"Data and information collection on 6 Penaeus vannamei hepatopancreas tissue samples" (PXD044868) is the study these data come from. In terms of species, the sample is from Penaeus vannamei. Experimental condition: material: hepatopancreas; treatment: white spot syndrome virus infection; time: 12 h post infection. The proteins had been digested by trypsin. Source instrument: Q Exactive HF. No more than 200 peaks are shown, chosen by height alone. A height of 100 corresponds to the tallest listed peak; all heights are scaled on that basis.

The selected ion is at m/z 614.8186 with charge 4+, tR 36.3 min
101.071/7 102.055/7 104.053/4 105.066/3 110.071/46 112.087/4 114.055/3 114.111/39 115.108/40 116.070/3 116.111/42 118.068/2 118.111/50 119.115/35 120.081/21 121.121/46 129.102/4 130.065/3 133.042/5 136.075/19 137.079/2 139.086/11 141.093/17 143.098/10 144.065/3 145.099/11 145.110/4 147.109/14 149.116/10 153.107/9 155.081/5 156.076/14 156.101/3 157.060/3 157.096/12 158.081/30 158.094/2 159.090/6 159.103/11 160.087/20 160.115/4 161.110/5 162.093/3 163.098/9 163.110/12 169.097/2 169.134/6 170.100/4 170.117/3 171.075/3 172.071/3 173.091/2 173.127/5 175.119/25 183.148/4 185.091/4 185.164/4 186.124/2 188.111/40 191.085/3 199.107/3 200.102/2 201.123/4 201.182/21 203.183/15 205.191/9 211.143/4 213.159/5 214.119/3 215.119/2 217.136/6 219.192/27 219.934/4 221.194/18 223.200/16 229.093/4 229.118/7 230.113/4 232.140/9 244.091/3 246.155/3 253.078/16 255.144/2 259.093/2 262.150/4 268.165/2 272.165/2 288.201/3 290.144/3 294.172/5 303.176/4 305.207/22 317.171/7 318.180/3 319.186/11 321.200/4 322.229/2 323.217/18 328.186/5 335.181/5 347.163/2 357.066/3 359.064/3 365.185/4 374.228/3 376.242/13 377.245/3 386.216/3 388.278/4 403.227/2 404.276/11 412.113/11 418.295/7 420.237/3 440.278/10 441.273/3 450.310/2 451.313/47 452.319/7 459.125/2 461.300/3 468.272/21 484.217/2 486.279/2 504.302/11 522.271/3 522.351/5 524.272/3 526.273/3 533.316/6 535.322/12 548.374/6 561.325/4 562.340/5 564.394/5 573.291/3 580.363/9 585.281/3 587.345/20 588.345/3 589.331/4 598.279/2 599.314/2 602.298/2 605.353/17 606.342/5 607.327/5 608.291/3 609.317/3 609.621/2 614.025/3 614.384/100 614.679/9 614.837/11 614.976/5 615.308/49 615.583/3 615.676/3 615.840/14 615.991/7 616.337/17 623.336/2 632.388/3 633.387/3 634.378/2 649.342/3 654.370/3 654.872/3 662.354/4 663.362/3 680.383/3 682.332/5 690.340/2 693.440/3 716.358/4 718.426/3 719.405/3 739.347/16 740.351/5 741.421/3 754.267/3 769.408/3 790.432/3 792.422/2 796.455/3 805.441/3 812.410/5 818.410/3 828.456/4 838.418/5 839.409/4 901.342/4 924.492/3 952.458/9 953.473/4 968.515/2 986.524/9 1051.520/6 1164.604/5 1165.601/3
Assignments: 175.12 is y1+, 232.14 is y2+, 347.16 is y3+, 484.22 is y4+, 585.28 is y5+, 682.33 is y6+, 739.35 is y7+, 838.42 is y8+, 952.46 is y9+, 1051.52 is y10+, 526.27 is y10++, 1164.60 is y11+, 376.24 is b1+, 504.30 is b2+, 605.35 is b3+, 718.43 is b4+, 158.09 is y1-NH3+, 623.34 is y12-H2O++, 587.35 is b3-H2O+, 101.07 is immonium Q, 110.07 is immonium H, 112.09 is immonium R-NH3, 133.04 is immonium C(cam), 114.11 is tag reporter, 115.11 is tag reporter, 116.11 is tag reporter, 118.11 is tag reporter, 119.12 is tag reporter, 121.12 is tag reporter, 377.25 is b1+ 13C, 588.35 is b3-H2O+ 13C, 740.35 is y7+ 13C, 1165.60 is y11+ 13C
Interpretation: [+304.2054]-AQTISC[+57.0215]GGNVLVNVGPTHDGR [99%]
Calculated mass: 2455.2545 Da; Precursor mass error: -3.7 ppm; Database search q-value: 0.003; Observed mass: 2455.245 Da; Order not fixed by the main ion series: S5-V10